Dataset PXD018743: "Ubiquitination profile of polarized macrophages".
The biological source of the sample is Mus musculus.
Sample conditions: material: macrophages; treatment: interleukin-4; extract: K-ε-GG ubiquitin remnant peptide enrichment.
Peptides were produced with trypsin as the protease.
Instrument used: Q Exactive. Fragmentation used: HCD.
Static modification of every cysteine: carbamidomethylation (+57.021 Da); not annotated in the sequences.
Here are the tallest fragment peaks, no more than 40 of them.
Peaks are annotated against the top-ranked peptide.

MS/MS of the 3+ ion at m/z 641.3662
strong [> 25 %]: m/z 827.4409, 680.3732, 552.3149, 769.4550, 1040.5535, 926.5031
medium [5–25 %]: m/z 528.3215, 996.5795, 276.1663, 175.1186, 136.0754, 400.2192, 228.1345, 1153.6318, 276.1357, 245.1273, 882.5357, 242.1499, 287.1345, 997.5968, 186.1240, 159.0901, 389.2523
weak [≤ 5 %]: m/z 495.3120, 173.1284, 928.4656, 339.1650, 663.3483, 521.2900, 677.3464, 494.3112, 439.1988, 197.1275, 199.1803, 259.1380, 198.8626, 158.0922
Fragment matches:
| m/z | ion |
|---|---|
| 136.0754 | immonium Y |
| 158.0922 | y1-NH3 |
| 175.1186 | y1 |
| 186.1240 | y3-H2O++ |
| 228.1345 | internal-LN |
| 242.1499 | internal-IQ |
| 259.1380 | y2-NH3 |
| 276.1357 | internal-FQ |
| 276.1663 | y2 |
| 287.1345 | internal-GGTA |
| 389.2523 | y3 |
| 439.1988 | internal-FQY |
| 528.3215 | b6 |
| 552.3149 | y4 |
| 663.3483 | y5-NH3 |
| 680.3732 | y5 |
| 769.4550 | b8 |
| 827.4409 | y6 |
| 882.5357 | b9 |
| 926.5031 | y7 |
| 996.5795 | b10 |
| 1040.5535 | y8 |
| 1153.6318 | y9 |
Peptide: KIGGTAIQLNVFQYLTR (very high, 99%)
Modified residues: none; Monoisotopic mass: 1921.0785 Da; Error: -0.9 ppm; Cleavages seen: 10 of 16; Protein match: Nucleoporin NUP188 (Nup188, Q6ZQH8); Species: Mus musculus; Residues whose order the peaks leave open: K1-A6, I7-Q8